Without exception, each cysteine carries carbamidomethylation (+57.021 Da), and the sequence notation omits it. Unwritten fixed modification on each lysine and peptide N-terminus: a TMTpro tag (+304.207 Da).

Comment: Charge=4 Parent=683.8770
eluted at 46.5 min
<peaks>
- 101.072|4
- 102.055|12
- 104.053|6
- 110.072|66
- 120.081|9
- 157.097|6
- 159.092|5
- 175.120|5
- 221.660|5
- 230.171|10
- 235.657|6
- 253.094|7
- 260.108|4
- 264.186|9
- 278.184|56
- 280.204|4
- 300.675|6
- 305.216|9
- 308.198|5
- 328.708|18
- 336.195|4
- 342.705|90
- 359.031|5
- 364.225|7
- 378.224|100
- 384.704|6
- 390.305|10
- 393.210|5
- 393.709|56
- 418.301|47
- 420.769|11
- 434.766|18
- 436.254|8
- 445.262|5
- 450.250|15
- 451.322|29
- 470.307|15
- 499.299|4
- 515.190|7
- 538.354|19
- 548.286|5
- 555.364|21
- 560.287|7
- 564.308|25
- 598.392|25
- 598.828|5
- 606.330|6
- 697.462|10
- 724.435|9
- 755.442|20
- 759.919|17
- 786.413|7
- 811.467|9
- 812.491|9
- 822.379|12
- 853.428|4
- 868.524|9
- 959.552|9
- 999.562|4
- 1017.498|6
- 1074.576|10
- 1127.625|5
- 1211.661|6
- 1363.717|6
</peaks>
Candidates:
1. IHEAIMQSPPIHDFDVFK (secure)
Mods: only the fixed ones | Formula: C114[13C]14H196N26[15N]4O33S | Theoretical neutral mass: 2731.4653 Da | Precursor error: +5.0 ppm | Neutral mass: 2731.479 Da | Residues whose order the peaks leave open: P9-I11
Ions assigned:
101.072 Imm-Q
102.055 Imm-E
104.053 Imm-M
110.072 Imm-H
120.081 Imm-F
253.094 internal HD
260.108 internal MQ
278.184 b2++
305.216 intact tag
308.198 internal PPI
342.705 b3++
378.224 b4++
390.305 a1
418.301 b1
434.766 b5++
451.322 y1
515.190 internal HDFD
555.364 b2
560.287 internal PPIHD
598.392 y2
598.828 b8-H2O++
606.330 y7++
697.462 y3
755.442 b4
759.919 y10++
812.491 y4
868.524 b5
959.552 y5
999.562 b6
1074.576 y6
1127.625 b7

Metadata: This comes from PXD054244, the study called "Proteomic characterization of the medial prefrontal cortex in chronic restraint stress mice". The sample analysed here came from Mus musculus. Experimental condition: material: medial prefrontal cortex. Digestion was done with trypsin. The experiment used Orbitrap Fusion Lumos as its mass spectrometer.